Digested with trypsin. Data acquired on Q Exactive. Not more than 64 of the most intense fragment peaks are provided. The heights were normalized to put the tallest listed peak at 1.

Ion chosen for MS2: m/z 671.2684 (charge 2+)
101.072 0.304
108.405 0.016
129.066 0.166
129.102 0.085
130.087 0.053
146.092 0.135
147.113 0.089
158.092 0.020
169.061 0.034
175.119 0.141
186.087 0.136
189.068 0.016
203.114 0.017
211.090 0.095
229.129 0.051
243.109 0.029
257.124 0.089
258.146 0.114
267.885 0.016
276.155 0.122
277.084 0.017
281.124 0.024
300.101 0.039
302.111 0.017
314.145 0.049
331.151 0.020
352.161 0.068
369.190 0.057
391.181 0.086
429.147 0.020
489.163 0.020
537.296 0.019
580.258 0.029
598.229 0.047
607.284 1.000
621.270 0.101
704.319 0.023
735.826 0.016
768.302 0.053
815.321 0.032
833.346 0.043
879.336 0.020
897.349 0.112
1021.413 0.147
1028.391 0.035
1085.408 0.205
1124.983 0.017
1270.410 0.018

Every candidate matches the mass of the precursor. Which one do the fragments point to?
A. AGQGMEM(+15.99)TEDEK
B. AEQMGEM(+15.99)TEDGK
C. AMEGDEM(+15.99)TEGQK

Option: A; peptide: AGQGMEM(+15.99)TEDEK. The matched b and y ions number 11 for A, 1 for B and 1 for C.

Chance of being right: 0.99
Marked peaks:
m/z 101.072: a2
m/z 129.066: b2
m/z 129.102: y1-H2O
m/z 130.087: y1-NH3
m/z 147.113: y1
m/z 158.092: internal GQ-CO
m/z 186.087: internal GQ
m/z 189.068: internal GM
m/z 229.129: a3
m/z 243.109: internal GQG
m/z 257.124: b3
m/z 258.146: y2-H2O
m/z 276.155: y2
m/z 277.084: internal EM(+15.99)
m/z 314.145: b4
m/z 391.181: y3
m/z 598.229: y10-H2O 2+
m/z 621.270: y5
m/z 768.302: y6
m/z 833.346: y7-CH4SO
m/z 879.336: y7-H2O
m/z 897.349: y7
m/z 1021.413: y9-CH4SO
m/z 1028.391: y8
m/z 1085.408: y9